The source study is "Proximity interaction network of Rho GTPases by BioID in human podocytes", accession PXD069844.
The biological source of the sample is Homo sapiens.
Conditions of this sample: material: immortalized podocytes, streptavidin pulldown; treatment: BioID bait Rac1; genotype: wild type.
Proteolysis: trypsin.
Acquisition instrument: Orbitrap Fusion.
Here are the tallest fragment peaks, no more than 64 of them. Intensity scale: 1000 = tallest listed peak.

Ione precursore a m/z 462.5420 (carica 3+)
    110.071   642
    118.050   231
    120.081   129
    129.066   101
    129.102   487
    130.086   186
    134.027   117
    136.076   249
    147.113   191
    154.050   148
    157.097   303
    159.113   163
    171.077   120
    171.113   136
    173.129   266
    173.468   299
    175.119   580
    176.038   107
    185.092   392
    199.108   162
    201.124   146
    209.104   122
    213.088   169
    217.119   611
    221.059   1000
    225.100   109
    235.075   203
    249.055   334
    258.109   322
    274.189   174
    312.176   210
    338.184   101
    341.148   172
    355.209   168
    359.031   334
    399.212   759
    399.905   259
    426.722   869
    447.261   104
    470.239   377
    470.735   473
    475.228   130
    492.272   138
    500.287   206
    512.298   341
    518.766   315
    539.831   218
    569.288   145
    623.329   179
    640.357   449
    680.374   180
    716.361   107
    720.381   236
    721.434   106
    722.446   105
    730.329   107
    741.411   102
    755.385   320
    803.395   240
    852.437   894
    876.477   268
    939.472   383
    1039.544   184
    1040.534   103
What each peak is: 175.119 = y1 | 312.176 = y2 | 399.212 = y3 | 512.298 = y4 | 640.357 = y5 | 755.385 = y6 | 852.437 = y7 | 426.722 = y7++ | 939.472 = y8 | 470.239 = y8++ | 518.766 = y9++ | 569.288 = y10++ | 249.055 = b2 | 623.329 = y5-NH3 | 221.059 = a2 | 157.097 = int(PS-CO) | 171.113 = int(TP-CO) | 173.129 = int(IS-CO) | 185.092 = int(PS) | 199.108 = int(TP) | 201.124 = int(IS) | 213.088 = int(PD) | 225.100 = int(SH) | 338.184 = int(ISH) | 341.148 = int(PDQ) | 110.071 = immonium H
Top candidate: SC[Carboxymethyl]TPSPDQISHR
Probability: 99%
Also possible: nothing close
Modified residues: carboxymethylation on C2
Molecular formula: C55H88N18O22S
Calculated monoisotopic mass: 1384.6041 Da
Precursor error: +0.0 ppm
Source protein: Zinc finger CCCH-type antiviral protein 1 (ZC3HAV1, Q7Z2W4)
Protein positions: 271-282
Organism: Homo sapiens
Measured neutral mass: 1384.604 Da
Stretches of unproven order: S1-C2